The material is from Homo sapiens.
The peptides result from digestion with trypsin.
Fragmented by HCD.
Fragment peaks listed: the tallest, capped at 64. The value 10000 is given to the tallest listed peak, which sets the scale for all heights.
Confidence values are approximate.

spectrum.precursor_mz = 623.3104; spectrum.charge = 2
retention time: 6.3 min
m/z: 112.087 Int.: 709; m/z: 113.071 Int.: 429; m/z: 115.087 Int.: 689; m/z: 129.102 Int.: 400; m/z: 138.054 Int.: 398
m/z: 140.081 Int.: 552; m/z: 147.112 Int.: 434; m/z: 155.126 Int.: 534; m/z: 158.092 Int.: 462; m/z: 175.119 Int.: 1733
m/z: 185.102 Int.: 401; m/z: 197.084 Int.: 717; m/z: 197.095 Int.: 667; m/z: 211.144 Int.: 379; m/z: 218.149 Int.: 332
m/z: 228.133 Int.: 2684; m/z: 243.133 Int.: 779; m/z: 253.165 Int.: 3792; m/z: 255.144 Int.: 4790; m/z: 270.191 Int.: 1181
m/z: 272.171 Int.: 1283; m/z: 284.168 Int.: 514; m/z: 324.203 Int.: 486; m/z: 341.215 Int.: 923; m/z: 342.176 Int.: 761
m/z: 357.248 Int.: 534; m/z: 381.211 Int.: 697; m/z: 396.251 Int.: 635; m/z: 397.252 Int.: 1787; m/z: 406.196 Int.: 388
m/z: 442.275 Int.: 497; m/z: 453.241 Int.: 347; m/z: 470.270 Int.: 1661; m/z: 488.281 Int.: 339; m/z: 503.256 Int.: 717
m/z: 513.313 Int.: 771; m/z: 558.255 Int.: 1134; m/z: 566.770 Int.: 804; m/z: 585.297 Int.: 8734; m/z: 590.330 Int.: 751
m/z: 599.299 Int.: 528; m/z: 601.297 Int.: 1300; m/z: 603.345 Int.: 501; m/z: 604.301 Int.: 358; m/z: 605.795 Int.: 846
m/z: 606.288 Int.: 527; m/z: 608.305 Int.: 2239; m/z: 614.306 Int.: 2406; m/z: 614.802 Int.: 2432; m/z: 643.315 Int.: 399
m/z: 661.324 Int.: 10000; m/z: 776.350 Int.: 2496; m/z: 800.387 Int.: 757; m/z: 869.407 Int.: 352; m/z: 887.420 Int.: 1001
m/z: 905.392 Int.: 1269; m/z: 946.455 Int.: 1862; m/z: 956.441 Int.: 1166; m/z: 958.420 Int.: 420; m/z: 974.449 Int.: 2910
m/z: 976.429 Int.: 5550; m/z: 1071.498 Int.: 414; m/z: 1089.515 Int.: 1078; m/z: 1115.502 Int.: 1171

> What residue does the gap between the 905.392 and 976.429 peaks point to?
A residue mass of 71.037, that of alanine (A), matches the observed gap of 71.037.

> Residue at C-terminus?
Arginine, R.

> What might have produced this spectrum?
IRAEN[Deamidated]GTGSSPR - near certain, 99%

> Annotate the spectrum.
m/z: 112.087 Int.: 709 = imm. R-NH3; m/z: 113.071 Int.: 429 = unassigned; m/z: 115.087 Int.: 689 = unassigned; m/z: 129.102 Int.: 400 = unassigned; m/z: 138.054 Int.: 398 = unassigned
m/z: 140.081 Int.: 552 = unassigned; m/z: 147.112 Int.: 434 = unassigned; m/z: 155.126 Int.: 534 = unassigned; m/z: 158.092 Int.: 462 = y1-NH3; m/z: 175.119 Int.: 1733 = y1
m/z: 185.102 Int.: 401 = unassigned; m/z: 197.084 Int.: 717 = unassigned; m/z: 197.095 Int.: 667 = unassigned; m/z: 211.144 Int.: 379 = unassigned; m/z: 218.149 Int.: 332 = unassigned
m/z: 228.133 Int.: 2684 = unassigned; m/z: 243.133 Int.: 779 = unassigned; m/z: 253.165 Int.: 3792 = b2-NH3; m/z: 255.144 Int.: 4790 = y2-NH3; m/z: 270.191 Int.: 1181 = b2
m/z: 272.171 Int.: 1283 = y2; m/z: 284.168 Int.: 514 = unassigned; m/z: 324.203 Int.: 486 = b3-NH3; m/z: 341.215 Int.: 923 = unassigned; m/z: 342.176 Int.: 761 = y3-NH3
m/z: 357.248 Int.: 534 = unassigned; m/z: 381.211 Int.: 697 = unassigned; m/z: 396.251 Int.: 635 = unassigned; m/z: 397.252 Int.: 1787 = unassigned; m/z: 406.196 Int.: 388 = unassigned
m/z: 442.275 Int.: 497 = a4; m/z: 453.241 Int.: 347 = b4-NH3; m/z: 470.270 Int.: 1661 = b4; m/z: 488.281 Int.: 339 = unassigned; m/z: 503.256 Int.: 717 = y5
m/z: 513.313 Int.: 771 = unassigned; m/z: 558.255 Int.: 1134 = y11-NH3 2+; m/z: 566.770 Int.: 804 = y11 2+; m/z: 585.297 Int.: 8734 = b5; m/z: 590.330 Int.: 751 = unassigned
m/z: 599.299 Int.: 528 = unassigned; m/z: 601.297 Int.: 1300 = unassigned; m/z: 603.345 Int.: 501 = unassigned; m/z: 604.301 Int.: 358 = y6; m/z: 605.795 Int.: 846 = unassigned
m/z: 606.288 Int.: 527 = unassigned; m/z: 608.305 Int.: 2239 = unassigned; m/z: 614.306 Int.: 2406 = precursor-H2O 2+; m/z: 614.802 Int.: 2432 = precursor-NH3 2+; m/z: 643.315 Int.: 399 = y7-H2O
m/z: 661.324 Int.: 10000 = y7; m/z: 776.350 Int.: 2496 = y8; m/z: 800.387 Int.: 757 = b8; m/z: 869.407 Int.: 352 = b9-H2O; m/z: 887.420 Int.: 1001 = b9
m/z: 905.392 Int.: 1269 = y9; m/z: 946.455 Int.: 1862 = a10; m/z: 956.441 Int.: 1166 = b10-H2O; m/z: 958.420 Int.: 420 = y10-H2O; m/z: 974.449 Int.: 2910 = b10
m/z: 976.429 Int.: 5550 = y10; m/z: 1071.498 Int.: 414 = b11; m/z: 1089.515 Int.: 1078 = unassigned; m/z: 1115.502 Int.: 1171 = y11-NH3

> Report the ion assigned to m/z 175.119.
m/z 175.119 is due to y1, that is, the last residue (R), charge 1+.

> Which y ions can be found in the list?
y1, y2, y5, y6, y7, y8, y9, y10 and y11.